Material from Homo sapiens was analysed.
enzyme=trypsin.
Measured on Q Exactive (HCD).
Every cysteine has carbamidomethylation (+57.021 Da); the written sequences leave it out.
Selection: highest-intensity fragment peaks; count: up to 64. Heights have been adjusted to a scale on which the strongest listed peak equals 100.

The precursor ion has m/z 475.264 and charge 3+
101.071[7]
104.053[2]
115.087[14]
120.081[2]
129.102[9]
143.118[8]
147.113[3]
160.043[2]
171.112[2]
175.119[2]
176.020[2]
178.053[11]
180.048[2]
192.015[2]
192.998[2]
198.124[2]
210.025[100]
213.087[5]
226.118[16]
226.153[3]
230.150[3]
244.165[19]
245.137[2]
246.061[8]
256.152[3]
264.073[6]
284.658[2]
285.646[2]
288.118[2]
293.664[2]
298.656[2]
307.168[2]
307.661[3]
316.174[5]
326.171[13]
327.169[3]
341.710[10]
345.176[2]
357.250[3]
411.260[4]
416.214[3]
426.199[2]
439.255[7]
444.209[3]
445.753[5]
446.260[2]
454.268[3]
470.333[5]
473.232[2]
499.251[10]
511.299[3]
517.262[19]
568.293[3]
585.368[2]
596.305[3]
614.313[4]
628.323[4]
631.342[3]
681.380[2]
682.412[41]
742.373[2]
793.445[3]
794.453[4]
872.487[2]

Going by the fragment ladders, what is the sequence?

With m/z 475.264 and charge 3+, the precursor has a neutral mass of 1422.770 Da.

y series from the C-terminal end, starting value H2O + H+ (19.018):
y1 147.113: +128.095 = K
y2 244.165: +97.052 = P
y3 357.250: +113.085 = L/I
y4 470.333: +113.083 = L/I
y6 682.412: +212.079 = tentatively D + P, order unknown
From: last y ion; to: whole peptide (MH+); difference: 741.37 = unidentified residues

Start at 1.007 (a proton) and follow the b series from the N-terminus:
b2 230.150: +229.143 = tentatively K + T, order unknown
b3 345.176: +115.026 = D
b4 416.214: +71.038 = A
b5 517.262: +101.048 = T
b6 614.313: +97.051 = P
b7 742.373: +128.060 = Q

That gives {229.143}DATPQ{212.079}LLPK; these steps do not settle the rest. Mass does not tell L from I, so L stands for either.

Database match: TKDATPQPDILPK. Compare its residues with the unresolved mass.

229.143 = TK (calculated 229.143)
212.079 = PD (calculated 212.080)
Calculated mass 1422.772 Da; observed 1422.770 Da.

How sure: almost certain
Identified fragments:
147.113: y1+
244.165: y2+
357.250: y3+
470.333: y4+
682.412: y6+
341.710: y6++
454.268: y8++
230.150: b2+
345.176: b3+
416.214: b4+
517.262: b5+
614.313: b6+
307.661: b6++
742.373: b7+
129.102: y1-H2O+
226.153: y2-H2O+
793.445: y7-NH3+
445.753: y8-NH3++
327.169: b3-H2O+
499.251: b5-H2O+
596.305: b6-H2O+
298.656: b6-H2O++
288.118: internal DAT
326.171: internal PDI
439.255: internal PDIL
101.071: immonium Q